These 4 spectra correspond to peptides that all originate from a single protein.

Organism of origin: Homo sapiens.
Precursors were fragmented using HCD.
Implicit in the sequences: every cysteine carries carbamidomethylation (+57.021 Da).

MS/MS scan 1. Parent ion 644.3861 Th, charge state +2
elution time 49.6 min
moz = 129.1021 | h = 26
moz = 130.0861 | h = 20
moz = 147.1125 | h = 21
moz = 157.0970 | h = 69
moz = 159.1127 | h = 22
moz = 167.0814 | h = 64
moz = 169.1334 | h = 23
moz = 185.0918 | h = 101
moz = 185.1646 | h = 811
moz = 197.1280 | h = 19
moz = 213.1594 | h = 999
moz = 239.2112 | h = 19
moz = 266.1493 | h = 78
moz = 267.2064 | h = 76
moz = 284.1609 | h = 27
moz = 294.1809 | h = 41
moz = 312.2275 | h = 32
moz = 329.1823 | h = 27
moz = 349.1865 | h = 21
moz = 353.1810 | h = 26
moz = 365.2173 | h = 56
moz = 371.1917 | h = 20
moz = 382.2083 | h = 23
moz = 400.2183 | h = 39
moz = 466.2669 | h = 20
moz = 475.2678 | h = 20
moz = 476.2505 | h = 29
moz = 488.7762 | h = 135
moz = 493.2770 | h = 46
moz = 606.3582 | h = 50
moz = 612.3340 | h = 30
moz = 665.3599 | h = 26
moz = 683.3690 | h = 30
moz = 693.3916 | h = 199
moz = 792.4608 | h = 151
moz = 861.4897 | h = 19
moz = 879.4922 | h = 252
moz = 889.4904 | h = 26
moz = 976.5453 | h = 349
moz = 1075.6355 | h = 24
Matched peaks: y1 +K = 147.11 | y2 +F = 294.18 | y3 +A = 365.22 | y4 +Q = 493.28 | y5 +L = 606.36 | y6 +S = 693.39 | y7 +V = 792.46 | y8 +S = 879.49 | y9 +P = 976.55 | y9^2 = 488.78 | b2 +VL = 213.16 | b3 +V = 312.23 | y1-H2O = 129.10 | y1-NH3 = 130.09 | y4-H2O = 475.27 | y4-NH3 = 476.25 | y8-H2O = 861.49 | a2 = 185.16 | int(PS-CO) = 157.10 | int(PS-H2O) = 167.08 | int(VP-CO) = 169.13 | int(PS) = 185.09 | int(VP) = 197.13 | int(VPS-H2O) = 266.15 | int(VPS) = 284.16 | int(SLQ) = 329.18 | int(PSVS) = 371.19 | int(SLQA) = 400.22 | int(PSVSLQ) = 612.33
Sequences that fit:
1) VLVPSVSLQAFK (0.99)

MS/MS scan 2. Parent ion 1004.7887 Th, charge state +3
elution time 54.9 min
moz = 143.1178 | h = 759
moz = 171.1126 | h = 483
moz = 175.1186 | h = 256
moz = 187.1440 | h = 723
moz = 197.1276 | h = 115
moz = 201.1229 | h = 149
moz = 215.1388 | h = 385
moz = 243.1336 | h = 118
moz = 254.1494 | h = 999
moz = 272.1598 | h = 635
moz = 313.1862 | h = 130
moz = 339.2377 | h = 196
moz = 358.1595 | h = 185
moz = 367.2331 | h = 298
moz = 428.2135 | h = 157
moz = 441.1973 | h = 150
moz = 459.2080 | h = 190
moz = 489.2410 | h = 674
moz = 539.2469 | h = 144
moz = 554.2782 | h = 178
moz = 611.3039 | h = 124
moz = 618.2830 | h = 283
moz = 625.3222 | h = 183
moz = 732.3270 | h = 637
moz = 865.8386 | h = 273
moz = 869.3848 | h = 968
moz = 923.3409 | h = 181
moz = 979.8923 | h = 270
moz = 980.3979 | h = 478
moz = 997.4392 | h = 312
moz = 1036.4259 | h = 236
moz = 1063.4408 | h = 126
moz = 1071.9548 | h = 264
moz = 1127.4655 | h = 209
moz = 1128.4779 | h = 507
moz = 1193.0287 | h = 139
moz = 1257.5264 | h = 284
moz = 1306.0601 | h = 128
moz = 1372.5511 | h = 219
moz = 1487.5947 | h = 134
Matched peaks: y1 +R = 175.12 | y4 +GQE = 489.24 | y5 +E = 618.28 | y6 +N = 732.33 | y7 +H = 869.38 | y8 +Q = 997.44 | y9 +M = 1128.48 | y10 +E = 1257.53 | y11 +D = 1372.55 | y14^2 +NED = 865.84 | y15^2 +D = 923.34 | y16^2 +L = 979.89 | y17^2 +L = 1036.43 | y18^2 +A = 1071.95 | b2 +AV = 171.11 | b3 +T = 272.16 | y18-NH3^2 = 1063.44 | y19-NH3^2 = 1127.47 | b3-H2O = 254.15 | b4-H2O = 367.23 | b6-H2O = 611.30 | a2 = 143.12 | int(TI-CO) = 187.14 | int(TI-H2O) = 197.13 | int(VT) = 201.12 | int(TI) = 215.14 | int(IE) = 243.13 | int(LQA) = 313.19 | int(IED) = 358.16 | int(DLQA) = 428.21 | int(TIED) = 459.21 | y16^2 M+1 = 980.40
Sequences that fit:
1) AVTIEDLQALLDNEDDEMQHNEGQER (0.99)

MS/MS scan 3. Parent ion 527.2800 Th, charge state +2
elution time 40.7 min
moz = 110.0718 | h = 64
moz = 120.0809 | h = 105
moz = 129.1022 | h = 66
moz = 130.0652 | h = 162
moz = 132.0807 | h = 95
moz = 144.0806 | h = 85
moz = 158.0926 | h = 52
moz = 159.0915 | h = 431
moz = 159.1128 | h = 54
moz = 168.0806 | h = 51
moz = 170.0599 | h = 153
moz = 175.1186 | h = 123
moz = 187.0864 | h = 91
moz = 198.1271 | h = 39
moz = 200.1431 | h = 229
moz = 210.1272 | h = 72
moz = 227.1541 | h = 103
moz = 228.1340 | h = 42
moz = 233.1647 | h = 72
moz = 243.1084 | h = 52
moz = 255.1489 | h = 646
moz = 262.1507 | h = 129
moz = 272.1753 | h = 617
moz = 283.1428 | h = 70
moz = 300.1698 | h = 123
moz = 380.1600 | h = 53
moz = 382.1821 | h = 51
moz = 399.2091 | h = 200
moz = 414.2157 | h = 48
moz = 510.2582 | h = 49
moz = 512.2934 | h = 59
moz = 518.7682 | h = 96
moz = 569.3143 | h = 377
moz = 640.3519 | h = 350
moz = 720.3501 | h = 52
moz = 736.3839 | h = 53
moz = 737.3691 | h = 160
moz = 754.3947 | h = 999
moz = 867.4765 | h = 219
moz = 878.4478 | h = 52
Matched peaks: y1 +R = 175.12 | y2 +S = 262.15 | y3 +H = 399.21 | y4 +I = 512.29 | y5 +G = 569.31 | y6 +A = 640.35 | y7 +N = 754.39 | y8 +L = 867.48 | b2 +WL = 300.17 | b3 +N = 414.22 | y1-NH3 = 158.09 | y3-NH3 = 382.18 | y7-H2O = 736.38 | y7-NH3 = 737.37 | a2 = 272.18 | precursor-NH3^2 = 518.77 | int(LN) = 228.13 | int(NAG) = 243.11 | imm H = 110.07 | imm W = 159.09
Sequences that fit:
1) WLNAGIHSR (0.90)

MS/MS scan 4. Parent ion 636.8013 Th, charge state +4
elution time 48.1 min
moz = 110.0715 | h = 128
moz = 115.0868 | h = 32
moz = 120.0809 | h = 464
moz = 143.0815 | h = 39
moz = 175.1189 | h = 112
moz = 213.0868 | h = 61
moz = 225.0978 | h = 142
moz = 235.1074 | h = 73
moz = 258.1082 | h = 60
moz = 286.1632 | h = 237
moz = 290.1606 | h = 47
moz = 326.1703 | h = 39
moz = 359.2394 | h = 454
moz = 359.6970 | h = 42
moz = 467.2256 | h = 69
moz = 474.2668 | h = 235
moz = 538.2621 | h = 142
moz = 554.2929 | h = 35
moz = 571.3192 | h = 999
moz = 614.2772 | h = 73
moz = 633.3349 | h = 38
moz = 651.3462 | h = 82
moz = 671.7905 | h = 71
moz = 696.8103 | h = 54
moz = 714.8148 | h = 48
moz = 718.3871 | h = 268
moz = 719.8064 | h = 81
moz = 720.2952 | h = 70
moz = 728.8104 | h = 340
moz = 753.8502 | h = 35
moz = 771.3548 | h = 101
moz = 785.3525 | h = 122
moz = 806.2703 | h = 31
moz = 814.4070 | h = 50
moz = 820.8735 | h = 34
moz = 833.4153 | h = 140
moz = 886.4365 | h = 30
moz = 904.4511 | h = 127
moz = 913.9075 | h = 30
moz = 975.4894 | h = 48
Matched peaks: y1 +R = 175.12 | y3 +LA = 359.24 | y4 +D = 474.27 | y5 +P = 571.32 | y5^2 = 286.16 | y6 +F = 718.39 | y6^2 = 359.70 | y7 +D = 833.42 | y8 +A = 904.45 | y9 +A = 975.49 | b2 +HS = 225.10 | b4 +LE = 467.23 | b5 +A = 538.26 | b6 +I = 651.35 | b7 +Y = 814.41 | b10^2 +HEM(+15.99) = 614.28 | b11^2 +D = 671.79 | b12^2 +N = 728.81 | b13^2 +I = 785.35 | b14^2 +A = 820.87 | b16^2 +AD = 913.91 | y5-NH3 = 554.29 | y8-H2O = 886.44 | b6-H2O = 633.33 | b12-H2O^2 = 719.81 | b12-NH3^2 = 720.30 | int(AA-CO) = 115.09 | int(AA) = 143.08 | int(PD) = 213.09 | int(AAD) = 258.11 | int(PDL) = 326.17 | imm H = 110.07 | imm F = 120.08
Sequences that fit:
1) HSLEAIYHEM(+15.99)DNIAADFPDLAR (0.99)

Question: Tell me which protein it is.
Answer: Carboxypeptidase A4 (CPA4, Q9UI42).

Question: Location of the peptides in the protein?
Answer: VLVPSVSLQAFK (66-77), AVTIEDLQALLDNEDDEMQHNEGQER (88-113), HSLEAIYHEMDNIAADFPDLAR (124-145), WLNAGIHSR (175-183).

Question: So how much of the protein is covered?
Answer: Coverage = 69/421 residues = 16%.